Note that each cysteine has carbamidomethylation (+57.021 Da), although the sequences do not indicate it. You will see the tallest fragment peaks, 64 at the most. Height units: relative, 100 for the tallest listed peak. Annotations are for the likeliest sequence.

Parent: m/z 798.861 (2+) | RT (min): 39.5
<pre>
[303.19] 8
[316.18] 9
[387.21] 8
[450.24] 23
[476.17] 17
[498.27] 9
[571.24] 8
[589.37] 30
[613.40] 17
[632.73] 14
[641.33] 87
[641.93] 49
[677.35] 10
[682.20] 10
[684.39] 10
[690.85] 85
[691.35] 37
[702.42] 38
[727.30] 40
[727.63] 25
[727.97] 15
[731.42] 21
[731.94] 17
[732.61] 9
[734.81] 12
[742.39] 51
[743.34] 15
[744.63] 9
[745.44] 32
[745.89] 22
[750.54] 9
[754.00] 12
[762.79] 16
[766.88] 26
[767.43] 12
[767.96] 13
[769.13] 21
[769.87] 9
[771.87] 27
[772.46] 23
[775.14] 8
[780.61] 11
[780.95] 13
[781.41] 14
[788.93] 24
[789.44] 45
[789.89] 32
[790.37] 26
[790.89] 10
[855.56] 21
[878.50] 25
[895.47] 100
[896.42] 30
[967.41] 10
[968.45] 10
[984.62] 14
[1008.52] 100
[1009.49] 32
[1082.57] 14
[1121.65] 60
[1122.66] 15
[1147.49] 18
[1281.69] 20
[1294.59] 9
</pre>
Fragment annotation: y2 +QR 303.19 | y3 +M(ox) 450.24 | y4 +Y 613.40 | y5 +E 742.39 | y6 +H(ox) 895.47 | y7 +L 1008.52 | y8 +I 1121.65 | y9 +C 1281.69 | y9^2 641.33 | y10^2 +V 690.85 | b3 +SEV 316.18 | b4 +C 476.17 | b5 +I 589.37 | b6 +L 702.42 | b7 +H(ox) 855.56 | b8 +E 984.62 | b9 +Y 1147.49 | b10 +M(ox) 1294.59 | b5-H2O 571.24 | b6-H2O 684.39 | precursor-H2O^2 789.44 | y5 M+1 743.34 | y6 M+1 896.42 | y7 M+1 1009.49 | y8 M+1 1122.66
Assignment: SEVCILH(ox)EYM(ox)QR
Confidence: 0.90
Chemical formula: C66H105N19O23S2; Explained intensity: 55%; Cleavages seen: 9 of 11; Protein match: Microprocessor complex subunit DGCR8 (DGCR8, Q8WYQ5); Protein positions: 511-522; Precursor neutral mass: 1595.707 Da; Residues whose order the peaks leave open: S1-E2, Q11-R12

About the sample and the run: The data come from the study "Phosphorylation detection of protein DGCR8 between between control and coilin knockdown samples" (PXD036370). Sample from Homo sapiens. Recorded for this sample: material: DGCR8 protein gel band; genotype: control; extract: in-gel tryptic digest. Digestion enzyme: trypsin. The peptide ions were fragmented by CID; the mass spectrometer was Orbitrap Fusion. Low-resolution MS/MS; allow 0.5 m/z on fragment masses.